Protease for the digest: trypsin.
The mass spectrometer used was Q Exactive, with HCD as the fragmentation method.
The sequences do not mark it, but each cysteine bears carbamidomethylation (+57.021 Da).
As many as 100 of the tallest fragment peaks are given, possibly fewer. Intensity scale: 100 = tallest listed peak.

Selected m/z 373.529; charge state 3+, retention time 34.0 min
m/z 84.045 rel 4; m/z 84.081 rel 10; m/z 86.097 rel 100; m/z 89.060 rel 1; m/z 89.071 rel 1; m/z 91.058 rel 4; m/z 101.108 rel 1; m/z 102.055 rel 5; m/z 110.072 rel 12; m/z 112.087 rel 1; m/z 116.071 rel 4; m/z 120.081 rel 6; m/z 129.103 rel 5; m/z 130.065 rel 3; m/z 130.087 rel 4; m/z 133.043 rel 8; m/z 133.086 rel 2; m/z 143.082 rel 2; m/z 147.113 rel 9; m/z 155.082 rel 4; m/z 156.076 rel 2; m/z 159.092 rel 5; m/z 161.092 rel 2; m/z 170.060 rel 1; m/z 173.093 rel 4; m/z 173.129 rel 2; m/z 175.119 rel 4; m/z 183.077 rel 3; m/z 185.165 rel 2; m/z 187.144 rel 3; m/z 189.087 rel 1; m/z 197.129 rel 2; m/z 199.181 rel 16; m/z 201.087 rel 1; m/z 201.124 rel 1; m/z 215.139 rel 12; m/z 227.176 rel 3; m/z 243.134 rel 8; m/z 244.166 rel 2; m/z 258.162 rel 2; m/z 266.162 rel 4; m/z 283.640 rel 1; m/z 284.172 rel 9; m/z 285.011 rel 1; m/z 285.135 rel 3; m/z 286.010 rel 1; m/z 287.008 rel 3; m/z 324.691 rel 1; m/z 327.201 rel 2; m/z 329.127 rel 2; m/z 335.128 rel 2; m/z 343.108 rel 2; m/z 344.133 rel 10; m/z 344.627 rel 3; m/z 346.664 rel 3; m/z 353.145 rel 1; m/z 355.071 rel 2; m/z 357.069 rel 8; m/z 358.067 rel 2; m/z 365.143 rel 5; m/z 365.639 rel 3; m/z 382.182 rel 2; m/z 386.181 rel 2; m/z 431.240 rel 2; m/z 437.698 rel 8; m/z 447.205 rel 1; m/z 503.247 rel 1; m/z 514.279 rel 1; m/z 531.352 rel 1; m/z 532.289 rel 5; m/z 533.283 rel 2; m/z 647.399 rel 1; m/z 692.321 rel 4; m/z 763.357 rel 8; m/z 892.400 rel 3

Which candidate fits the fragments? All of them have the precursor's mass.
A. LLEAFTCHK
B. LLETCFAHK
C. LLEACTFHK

C.

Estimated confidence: firm, 99%
Peak annotations: 147.113: y1, 284.172: y2, 431.240: y3, 532.289: y4, 692.321: y5, 346.664: y5++, 763.357: y6, 382.182: y6++, 892.400: y7, 503.247: y8++, 227.176: b2, 129.103: y1-H2O, 130.087: y1-NH3, 266.162: y2-H2O, 514.279: y4-H2O, 437.698: y7-H2O++, 199.181: a2, 173.093: EA-CO internal, 183.077: EA-H2O internal, 201.087: EA internal, 215.139: LE-CO internal, 243.134: LE internal, 285.135: FH internal, 386.181: TFH internal, 84.045: immonium E-H2O, 84.081: immonium K-NH3, 86.097: immonium L/I, 101.108: immonium K, 102.055: immonium E, 110.072: immonium H, 120.081: immonium F, 133.043: immonium C(cam)